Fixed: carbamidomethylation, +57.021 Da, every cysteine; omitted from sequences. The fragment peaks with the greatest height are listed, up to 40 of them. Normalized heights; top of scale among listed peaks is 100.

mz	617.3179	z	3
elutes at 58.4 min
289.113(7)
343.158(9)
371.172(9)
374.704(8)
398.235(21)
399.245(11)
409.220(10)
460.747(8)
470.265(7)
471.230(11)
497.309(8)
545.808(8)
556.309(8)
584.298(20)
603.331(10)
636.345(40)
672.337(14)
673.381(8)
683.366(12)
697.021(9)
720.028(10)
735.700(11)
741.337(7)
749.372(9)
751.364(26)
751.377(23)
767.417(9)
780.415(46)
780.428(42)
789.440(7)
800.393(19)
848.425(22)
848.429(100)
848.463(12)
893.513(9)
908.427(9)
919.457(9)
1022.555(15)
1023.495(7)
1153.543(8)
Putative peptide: DLNQILSFAPDNIYAR
Conf.: almost certain
Modifications: none
Error: -2.8 ppm
Bond coverage: 8 of 15
Observed mass: 1848.932 Da
Peak annotations: b3 = 343.158; y3 = 409.220; a5 = 556.309; b5 = 584.298; y5 = 636.345; y6 = 751.377; y7 = 848.425; y8 = 919.457; y10 = 1153.543

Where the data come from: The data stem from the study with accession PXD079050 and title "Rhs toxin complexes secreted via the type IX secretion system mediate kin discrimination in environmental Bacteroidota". The sample analysed here came from Chryseobacterium nematophagum. Proteolysis was carried out with trypsin. Mass spectrometer used: timsTOF HT.